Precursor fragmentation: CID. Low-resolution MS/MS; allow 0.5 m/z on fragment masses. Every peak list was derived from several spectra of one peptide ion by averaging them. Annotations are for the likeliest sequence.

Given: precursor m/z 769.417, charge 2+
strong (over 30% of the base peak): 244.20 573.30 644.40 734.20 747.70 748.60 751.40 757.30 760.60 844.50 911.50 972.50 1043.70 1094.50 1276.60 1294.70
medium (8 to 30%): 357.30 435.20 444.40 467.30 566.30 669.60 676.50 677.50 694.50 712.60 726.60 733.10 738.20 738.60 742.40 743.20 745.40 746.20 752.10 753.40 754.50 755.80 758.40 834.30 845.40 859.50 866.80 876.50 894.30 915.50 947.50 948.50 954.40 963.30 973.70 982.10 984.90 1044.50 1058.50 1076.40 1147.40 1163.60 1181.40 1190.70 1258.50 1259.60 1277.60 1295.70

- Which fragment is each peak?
    244.20 y2 +PK
  357.30 y3 +I
  444.40 y4 +S
  573.30 y5 +E
  644.40 y6 +A
  757.30 y7 +L
  844.50 y8 +S
  972.50 y9 +Q
  1043.70 y10 +A
  1190.70 y11 +F
  669.60 y12^2+ +F
  566.30 b5
  694.50 b6 +Q
  1094.50 b10
  1294.70 b12 +SI
  676.50 b6-H2O
  677.50 b6-NH3
  876.50 b8-H2O
  947.50 b9-H2O
  1163.60 b11-H2O
  1276.60 b12-H2O
  467.30 a4
  760.60 parent-H2O^2+
  758.40 y7 13C
  845.40 y8 13C
  1044.50 y10 13C
  1277.60 b12-H2O 13C
  1295.70 b12 13C

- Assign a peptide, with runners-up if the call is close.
  ISFFAQSLAESIPK (near certain)